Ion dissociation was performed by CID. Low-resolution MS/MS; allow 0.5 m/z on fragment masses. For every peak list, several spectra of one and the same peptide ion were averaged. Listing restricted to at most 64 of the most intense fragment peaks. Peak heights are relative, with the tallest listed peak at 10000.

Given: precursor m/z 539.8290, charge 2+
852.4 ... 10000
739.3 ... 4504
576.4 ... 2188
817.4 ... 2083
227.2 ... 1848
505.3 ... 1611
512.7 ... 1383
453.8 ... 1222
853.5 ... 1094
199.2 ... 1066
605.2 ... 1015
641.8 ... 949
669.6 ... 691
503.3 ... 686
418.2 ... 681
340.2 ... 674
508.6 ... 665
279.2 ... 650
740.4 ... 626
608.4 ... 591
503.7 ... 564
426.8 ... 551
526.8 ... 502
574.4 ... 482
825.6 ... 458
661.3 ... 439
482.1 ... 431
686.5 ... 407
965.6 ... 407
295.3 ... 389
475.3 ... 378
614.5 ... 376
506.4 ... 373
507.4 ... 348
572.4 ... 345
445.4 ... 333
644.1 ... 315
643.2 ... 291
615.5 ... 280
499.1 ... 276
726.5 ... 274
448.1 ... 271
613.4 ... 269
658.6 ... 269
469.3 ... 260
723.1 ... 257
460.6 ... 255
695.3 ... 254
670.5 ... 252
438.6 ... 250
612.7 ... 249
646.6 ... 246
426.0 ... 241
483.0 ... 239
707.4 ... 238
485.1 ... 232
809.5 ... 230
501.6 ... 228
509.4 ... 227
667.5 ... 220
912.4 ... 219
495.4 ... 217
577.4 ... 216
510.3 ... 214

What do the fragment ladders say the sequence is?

For the precursor at m/z 539.8290 in charge state 2+, the neutral mass is 1077.643 Da.

Take water plus a proton (19.018) as the start and read the y series from the C-terminus:
y(n) 418.2: +399.2 = an open gap
y(n) 505.3: +87.1 = S
y(n) 576.4: +71.1 = A
y(n) 739.3: +162.9 = Y
y(n) 852.4: +113.1 = L/I
y(n) 965.6: +113.2 = L/I
Step from the last y ion to MH+: 113.1 = L/I

The b series goes from the N-terminus, and its starting value is a proton (1.007):
b2 227.2: +226.2 = a gap that fits E + P, or L/I + L/I (order open)
b3 340.2: +113.0 = L/I
b4 503.3: +163.1 = Y
b5 574.4: +71.1 = A
b6 661.3: +86.9 = S
Last b -> MH+ - H2O (whole peptide): 399.3 = an open gap

Putting the steps together: LLLYAS<gap 399.2>. This is not a full sequence. Each L may be isoleucine.

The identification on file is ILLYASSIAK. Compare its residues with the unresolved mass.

The gap of 399.2 is SIAK, calculated 399.248.
Whole peptide: calculated 1077.643 Da, measured 1077.643.

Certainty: confident
Annotated peaks: 199.2 (a2+) | 227.2 (b2+) | 340.2 (b3+) | 418.2 (y4+) | 475.3 (a4+) | 503.3 (b4+) | 505.3 (y5+) | 506.4 (y5+ isotope) | 574.4 (b5+) | 576.4 (y6+) | 577.4 (y6+ isotope) | 661.3 (b6+) | 739.3 (y7+) | 740.4 (y7+ isotope) | 852.4 (y8+) | 853.5 (y8+ isotope) | 965.6 (y9+)